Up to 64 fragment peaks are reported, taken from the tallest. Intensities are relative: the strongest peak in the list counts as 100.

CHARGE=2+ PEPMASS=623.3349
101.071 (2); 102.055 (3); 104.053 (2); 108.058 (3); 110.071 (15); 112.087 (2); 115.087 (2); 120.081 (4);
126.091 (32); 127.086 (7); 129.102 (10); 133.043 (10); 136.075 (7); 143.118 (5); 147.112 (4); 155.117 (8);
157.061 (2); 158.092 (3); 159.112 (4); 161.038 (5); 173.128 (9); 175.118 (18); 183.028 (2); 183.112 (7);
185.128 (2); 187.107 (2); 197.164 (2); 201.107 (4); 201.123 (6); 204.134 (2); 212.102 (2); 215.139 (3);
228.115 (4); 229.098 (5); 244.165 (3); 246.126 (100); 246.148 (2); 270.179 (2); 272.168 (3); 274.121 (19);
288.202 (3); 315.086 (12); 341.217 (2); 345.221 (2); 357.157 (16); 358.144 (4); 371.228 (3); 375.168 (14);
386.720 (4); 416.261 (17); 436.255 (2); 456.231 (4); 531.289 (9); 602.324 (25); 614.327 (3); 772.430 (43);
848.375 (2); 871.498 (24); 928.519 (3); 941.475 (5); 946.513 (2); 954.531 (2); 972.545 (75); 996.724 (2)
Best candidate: C[+57.0215]ITVK[+42.0106]ADQLR
ID confidence: 0.99
Lower-ranked matches: none found
PTMs: carbamidomethylation on C1 and acetylation on K5; Explained intensity: 76%; Backbone bonds with an ion: 8 of 9; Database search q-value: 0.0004; Observed mass: 1244.655 Da; Residues whose order the peaks leave open: C1-I2
Assignments:
y1 175.118
y2 288.202
y3 416.261
y4 531.289
y5 602.324
y6 772.430
y6^2 386.720
y7 871.498
y7^2 436.255
y8 972.545
b2 274.121
b3 375.168
y1-NH3 158.092
y8-H2O 954.531
b3-H2O 357.157
b4-H2O 456.231
a1 133.043
a2 246.126
prec-H2O^2 614.327
internal TV-CO 173.128
internal TV-H2O 183.112
internal TV 201.123
internal IT 215.139
internal VK[+42.0106] 270.179
internal VK[+42.0106]A 341.217
internal TVK[+42.0106] 371.228
imm Q 101.071
imm R-NH3 112.087
imm K(ac)-NH3 126.091
imm K(ac) 143.118

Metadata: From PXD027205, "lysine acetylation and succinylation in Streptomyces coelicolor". Organism of origin: Streptomyces coelicolor. Sample details: strain: M145; material: mycelium cells; medium: TSB with 50 mM glucose; time: log phase, 2 days. Proteolysis was carried out with trypsin. Fragmentation by HCD; spectra measured on Q Exactive HF-X.